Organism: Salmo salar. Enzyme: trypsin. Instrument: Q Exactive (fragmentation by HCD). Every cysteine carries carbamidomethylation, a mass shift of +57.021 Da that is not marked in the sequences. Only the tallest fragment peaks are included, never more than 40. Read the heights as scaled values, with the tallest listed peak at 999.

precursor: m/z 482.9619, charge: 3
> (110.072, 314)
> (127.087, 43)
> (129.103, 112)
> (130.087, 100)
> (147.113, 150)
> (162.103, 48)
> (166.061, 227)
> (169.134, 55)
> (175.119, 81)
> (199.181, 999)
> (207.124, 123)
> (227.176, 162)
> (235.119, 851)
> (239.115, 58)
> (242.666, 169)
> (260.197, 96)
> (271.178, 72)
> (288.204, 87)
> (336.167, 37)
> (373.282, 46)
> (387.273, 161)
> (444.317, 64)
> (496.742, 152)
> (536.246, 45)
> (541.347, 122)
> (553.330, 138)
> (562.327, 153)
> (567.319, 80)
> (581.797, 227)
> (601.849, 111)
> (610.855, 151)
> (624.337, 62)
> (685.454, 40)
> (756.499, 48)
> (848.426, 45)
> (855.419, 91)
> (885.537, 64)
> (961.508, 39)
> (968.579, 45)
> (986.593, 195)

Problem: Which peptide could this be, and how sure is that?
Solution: LIPHTEALQALLK
Reliability: confident

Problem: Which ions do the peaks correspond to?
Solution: {"immonium H": 110.072, "y1-H2O": 129.103, "y1-NH3": 130.087, "y1": 147.113, "a2": 199.181, "int(PH-CO)": 207.124, "b2": 227.176, "int(PH)": 235.119, "int(HT)": 239.115, "y2": 260.197, "int(PHT)": 336.167, "y3": 373.282, "y4": 444.317, "int(PHTEA)": 536.246, "y10-H2O^2+": 553.330, "b5": 562.327, "y11-H2O^2+": 601.849, "y11^2+": 610.855, "y6": 685.454, "y7": 756.499, "y8": 885.537, "y9-H2O": 968.579, "y9": 986.593}